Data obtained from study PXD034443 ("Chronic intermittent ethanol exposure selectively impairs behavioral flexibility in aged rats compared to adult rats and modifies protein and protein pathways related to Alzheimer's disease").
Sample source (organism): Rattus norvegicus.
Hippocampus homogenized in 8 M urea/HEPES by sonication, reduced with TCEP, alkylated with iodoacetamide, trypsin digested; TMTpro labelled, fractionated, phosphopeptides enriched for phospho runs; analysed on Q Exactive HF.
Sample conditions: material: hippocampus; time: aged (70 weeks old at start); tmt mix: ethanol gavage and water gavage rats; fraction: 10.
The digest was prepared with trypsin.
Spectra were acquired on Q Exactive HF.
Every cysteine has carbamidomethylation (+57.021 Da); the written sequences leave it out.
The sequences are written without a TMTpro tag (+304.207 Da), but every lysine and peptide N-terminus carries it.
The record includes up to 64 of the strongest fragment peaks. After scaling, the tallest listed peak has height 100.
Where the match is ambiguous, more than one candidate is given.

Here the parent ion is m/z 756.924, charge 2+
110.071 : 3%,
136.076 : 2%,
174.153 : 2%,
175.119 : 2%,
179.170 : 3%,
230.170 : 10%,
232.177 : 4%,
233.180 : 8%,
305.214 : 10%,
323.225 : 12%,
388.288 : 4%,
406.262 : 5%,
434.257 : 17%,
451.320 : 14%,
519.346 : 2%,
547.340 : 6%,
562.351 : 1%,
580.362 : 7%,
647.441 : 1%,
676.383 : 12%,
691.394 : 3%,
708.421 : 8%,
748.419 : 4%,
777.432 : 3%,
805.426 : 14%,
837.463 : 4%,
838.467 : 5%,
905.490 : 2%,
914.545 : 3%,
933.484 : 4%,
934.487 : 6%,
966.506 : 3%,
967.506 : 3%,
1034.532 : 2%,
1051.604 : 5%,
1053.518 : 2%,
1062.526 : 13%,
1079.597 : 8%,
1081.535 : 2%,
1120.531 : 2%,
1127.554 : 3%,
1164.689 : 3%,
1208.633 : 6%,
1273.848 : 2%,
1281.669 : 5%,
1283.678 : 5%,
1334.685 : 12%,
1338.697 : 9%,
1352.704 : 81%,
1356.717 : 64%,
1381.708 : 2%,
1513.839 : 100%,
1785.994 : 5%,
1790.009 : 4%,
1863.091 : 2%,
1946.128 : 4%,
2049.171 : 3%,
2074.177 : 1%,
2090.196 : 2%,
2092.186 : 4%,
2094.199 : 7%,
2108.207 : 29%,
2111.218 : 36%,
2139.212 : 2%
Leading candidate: ELEEQEK
P(correct): 95%
Alternatives: none
Modifications: only the fixed ones; Theoretical neutral mass: 1511.8328 Da; Matched intensity: 23%; Bond coverage: 6 of 6; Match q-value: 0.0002; Neutral mass: 1511.833 Da
Peak identities: 305.214 tag ion; 406.262 a1; 434.257 b1; 451.320 y1; 519.346 a2; 547.340 b2; 562.351 y2-H2O; 580.362 y2; 676.383 b3; 691.394 y3-NH3; 708.421 y3; 777.432 a4; 805.426 b4; 837.463 y4; 905.490 a5; 933.484 b5; 966.506 y5; 1034.532 a6; 1062.526 b6; 1079.597 y6